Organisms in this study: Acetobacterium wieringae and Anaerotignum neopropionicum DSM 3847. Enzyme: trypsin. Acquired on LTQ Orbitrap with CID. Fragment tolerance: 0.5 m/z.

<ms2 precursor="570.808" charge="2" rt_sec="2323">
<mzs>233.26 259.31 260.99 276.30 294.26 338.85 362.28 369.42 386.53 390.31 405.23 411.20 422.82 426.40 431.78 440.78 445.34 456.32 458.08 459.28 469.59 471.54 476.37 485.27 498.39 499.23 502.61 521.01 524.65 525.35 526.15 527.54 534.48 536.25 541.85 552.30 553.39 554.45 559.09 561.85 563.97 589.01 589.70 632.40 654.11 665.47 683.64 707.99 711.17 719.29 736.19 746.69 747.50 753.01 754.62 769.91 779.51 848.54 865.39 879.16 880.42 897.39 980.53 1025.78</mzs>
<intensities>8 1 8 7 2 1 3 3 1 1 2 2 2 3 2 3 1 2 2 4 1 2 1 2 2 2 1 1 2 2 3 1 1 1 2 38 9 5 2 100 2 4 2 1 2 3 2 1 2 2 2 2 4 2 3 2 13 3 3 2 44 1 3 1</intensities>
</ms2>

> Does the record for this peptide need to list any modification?
No, nothing to report.

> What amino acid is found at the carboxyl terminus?
Arginine, i.e. R.

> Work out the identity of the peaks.
276.30 y(2) +TR; 405.23 y(3) +E; 552.30 y(4) +F; 665.47 y(5) +I; 779.51 y(6) +N; 880.42 y(7) +T; 440.78 y(7)^2+; 260.99 b(2) +FL; 362.28 b(3) +T; 865.39 b(7); 459.28 b(4)-NH3; 719.29 b(6)-NH3; 848.54 b(7)-NH3; 233.26 a(2); 561.85 prec-H2O^2+; 553.39 y(4) M+1

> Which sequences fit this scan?
1. FLTNIFETR	99%

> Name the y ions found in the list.
y2, y3, y4, y5, y6 and y7.

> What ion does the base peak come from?
Assignment for m/z 561.85: prec-H2O^2+, i.e. the whole peptide after loss of water.

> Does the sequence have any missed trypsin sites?
None present.